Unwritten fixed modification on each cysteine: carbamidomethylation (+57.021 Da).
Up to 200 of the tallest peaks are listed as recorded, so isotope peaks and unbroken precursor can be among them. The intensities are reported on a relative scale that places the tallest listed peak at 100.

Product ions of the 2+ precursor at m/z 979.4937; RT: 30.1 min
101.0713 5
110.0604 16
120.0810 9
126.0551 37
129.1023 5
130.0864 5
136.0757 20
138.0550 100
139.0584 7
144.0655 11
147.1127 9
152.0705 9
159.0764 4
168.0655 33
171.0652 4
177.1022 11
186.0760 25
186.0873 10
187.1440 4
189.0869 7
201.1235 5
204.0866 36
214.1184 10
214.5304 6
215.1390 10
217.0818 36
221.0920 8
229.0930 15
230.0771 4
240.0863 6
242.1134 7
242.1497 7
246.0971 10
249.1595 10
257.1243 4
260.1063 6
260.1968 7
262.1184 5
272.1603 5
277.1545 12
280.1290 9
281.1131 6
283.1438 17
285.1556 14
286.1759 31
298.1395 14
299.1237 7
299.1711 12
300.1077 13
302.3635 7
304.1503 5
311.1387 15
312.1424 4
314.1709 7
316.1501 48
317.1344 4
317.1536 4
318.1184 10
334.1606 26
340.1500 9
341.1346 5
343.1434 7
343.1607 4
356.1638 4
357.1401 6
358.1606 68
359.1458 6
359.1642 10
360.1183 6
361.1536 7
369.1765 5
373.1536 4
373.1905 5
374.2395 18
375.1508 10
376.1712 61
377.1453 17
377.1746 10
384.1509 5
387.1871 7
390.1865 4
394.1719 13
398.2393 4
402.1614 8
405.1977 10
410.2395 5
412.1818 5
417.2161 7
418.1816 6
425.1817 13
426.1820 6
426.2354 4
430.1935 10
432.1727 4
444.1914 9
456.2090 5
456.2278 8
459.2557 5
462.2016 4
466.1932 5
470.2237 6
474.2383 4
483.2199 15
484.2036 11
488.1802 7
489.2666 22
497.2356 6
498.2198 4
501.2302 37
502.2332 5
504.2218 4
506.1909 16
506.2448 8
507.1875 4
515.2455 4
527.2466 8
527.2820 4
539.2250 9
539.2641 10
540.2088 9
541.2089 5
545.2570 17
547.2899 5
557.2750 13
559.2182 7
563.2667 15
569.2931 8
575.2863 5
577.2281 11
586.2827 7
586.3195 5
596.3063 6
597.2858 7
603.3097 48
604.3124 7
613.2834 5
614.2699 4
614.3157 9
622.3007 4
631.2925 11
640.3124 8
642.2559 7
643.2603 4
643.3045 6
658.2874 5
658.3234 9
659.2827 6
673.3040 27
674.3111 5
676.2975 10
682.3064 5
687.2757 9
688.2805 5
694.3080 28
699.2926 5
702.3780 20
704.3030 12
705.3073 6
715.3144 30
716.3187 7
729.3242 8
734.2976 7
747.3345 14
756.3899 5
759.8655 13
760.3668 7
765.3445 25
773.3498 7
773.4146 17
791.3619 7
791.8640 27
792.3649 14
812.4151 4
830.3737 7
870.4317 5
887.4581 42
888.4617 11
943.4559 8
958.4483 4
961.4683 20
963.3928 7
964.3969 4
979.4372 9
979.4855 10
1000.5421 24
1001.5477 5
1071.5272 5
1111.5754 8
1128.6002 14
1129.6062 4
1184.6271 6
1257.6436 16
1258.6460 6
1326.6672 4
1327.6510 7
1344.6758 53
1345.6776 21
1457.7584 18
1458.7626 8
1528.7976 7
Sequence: SEVNALSEQINAVNN(+0.98)NIK
Chance of being right: 0.95
Also possible: none in contention
Modifications: deamidation on N15
Calculated monoisotopic mass: 1956.9752 Da
Backbone bonds with an ion: 16 of 17
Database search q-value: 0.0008
Ion assignments: 101.0713 is Q immonium, 129.1023 is y1-H2O, 130.0864 is y1-NH3, 147.1127 is y1, 189.0869 is a2, 217.0818 is b2, 260.1968 is y2, 272.1603 is internal-ALS, 285.1556 is internal-VNA, 298.1395 is b3-H2O, 299.1711 is internal-NAL, 316.1501 is b3, 317.1536 is b3 iso1, 343.1607 is internal-EVN, 374.2395 is y3, 398.2393 is internal-VNAL, 412.1818 is b4-H2O, 430.1935 is b4, 483.2199 is b5-H2O, 484.2036 is b5-NH3, 489.2666 is y4, 501.2302 is b5, 502.2332 is b5 iso1, 586.2827 is y5-NH3, 586.3195 is a6, 596.3063 is b6-H2O, 597.2858 is b6-NH3, 603.3097 is y5, 604.3124 is y5 iso1, 614.3157 is b6, 702.3780 is y6, 756.3899 is y7-NH3, 773.4146 is y7, 870.4317 is y8-NH3, 887.4581 is y8, 888.4617 is y8 iso1, 958.4483 is b9, 1000.5421 is y9, 1001.5477 is y9 iso1, 1071.5272 is b10, 1111.5754 is y10-NH3, 1128.6002 is y10, 1129.6062 is y10 iso1, 1257.6436 is y11, 1258.6460 is y11 iso1, 1326.6672 is y12-H2O, 1327.6510 is y12-NH3, 1344.6758 is y12, 1345.6776 is y12 iso1, 1457.7584 is y13, 1458.7626 is y13 iso1, 1528.7976 is y14

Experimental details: Sampled organism(s): Legionella pneumophila. The proteins had been digested by trypsin. The instrument in this experiment was Q Exactive; ions were fragmented by HCD.